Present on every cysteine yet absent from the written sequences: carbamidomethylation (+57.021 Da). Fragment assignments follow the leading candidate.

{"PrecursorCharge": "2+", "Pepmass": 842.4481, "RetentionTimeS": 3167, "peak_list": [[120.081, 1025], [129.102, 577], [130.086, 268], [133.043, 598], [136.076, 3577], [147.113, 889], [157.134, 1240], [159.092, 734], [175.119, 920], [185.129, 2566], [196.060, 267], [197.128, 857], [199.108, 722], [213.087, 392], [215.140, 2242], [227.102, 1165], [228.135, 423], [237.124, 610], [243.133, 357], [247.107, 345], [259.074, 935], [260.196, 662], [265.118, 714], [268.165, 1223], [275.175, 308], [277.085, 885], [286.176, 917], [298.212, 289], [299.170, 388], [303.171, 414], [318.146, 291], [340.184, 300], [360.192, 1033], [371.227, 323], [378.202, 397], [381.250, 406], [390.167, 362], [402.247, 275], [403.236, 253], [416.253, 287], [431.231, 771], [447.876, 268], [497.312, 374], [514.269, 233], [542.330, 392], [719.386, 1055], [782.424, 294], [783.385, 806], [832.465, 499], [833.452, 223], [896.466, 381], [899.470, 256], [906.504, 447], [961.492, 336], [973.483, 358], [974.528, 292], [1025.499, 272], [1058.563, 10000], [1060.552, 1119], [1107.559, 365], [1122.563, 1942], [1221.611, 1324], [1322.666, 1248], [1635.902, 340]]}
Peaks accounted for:
| m/z | ion |
|---|---|
| 175.119 | y1 |
| 402.247 | y3 |
| 783.385 | y6 |
| 896.466 | y7 |
| 1025.499 | y8 |
| 1122.563 | y9 |
| 185.129 | b2 |
| 298.212 | b3 |
| 719.386 | y6-CH4SO |
| 832.465 | y7-CH4SO |
| 1058.563 | y9-CH4SO |
| 381.250 | b4-H2O |
| 157.134 | a2 |
| 268.165 | int. AIT-H2O |
| 286.176 | int. AIT |
| 360.192 | int. ITY-H2O |
| 378.202 | int. ITY |
| 390.167 | int. YPE |
| 136.076 | Y immonium |
Likeliest peptide: IAITYPEIYAM(+15.99)QVR
Assignment confidence: secure
Chemical formula: C77H122N18O22S
Error: +6.8 ppm
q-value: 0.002
Neutral mass: 1682.882 Da
Residues the ladder does not order: I1-A2, T4-Y5, Y9-M11, Q12-V13

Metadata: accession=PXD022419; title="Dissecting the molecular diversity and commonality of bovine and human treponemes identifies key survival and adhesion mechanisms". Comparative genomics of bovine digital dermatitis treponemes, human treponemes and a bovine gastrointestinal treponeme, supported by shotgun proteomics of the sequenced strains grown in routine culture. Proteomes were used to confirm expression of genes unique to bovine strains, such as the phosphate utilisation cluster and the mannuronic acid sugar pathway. The protease used was trypsin. The mass spectrometer used for acquisition was Q Exactive.